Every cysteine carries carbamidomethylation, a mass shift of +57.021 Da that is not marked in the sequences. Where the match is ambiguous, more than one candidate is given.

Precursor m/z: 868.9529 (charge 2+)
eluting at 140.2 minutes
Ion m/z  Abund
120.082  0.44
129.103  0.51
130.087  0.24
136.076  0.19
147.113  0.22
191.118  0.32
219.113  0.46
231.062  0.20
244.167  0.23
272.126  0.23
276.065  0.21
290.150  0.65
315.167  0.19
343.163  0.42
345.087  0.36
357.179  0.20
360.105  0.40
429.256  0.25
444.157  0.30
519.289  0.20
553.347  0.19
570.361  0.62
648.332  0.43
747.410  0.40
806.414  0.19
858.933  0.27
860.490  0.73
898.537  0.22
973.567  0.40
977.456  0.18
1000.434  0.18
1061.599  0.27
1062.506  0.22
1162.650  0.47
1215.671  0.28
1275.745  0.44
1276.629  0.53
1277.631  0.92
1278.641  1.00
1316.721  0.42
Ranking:
#1 AFAMTNQILVERSVTG (99%)
Chemical formula: C75H125N21O24S; Mass error: -0.8 ppm; Share of listed intensity explained: 30%; Bonds covered: 8 of 15; Organism: Mus musculus; Cleavage: one end was not made by the enzyme
Ion assignments:
120.082  imm. F
191.118  a2
219.113  b2
290.150  b3
519.289  y5
648.332  y6
860.490  y8
973.567  y9
1215.671  y11
1316.721  y12

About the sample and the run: Sampled organism(s): Mus musculus. The sample: material: primary hepatocytes; genotype: liver-specific Cluh knockout. Peptides were produced with trypsin as the protease. MS2 spectra: HCD, acquired on Q Exactive.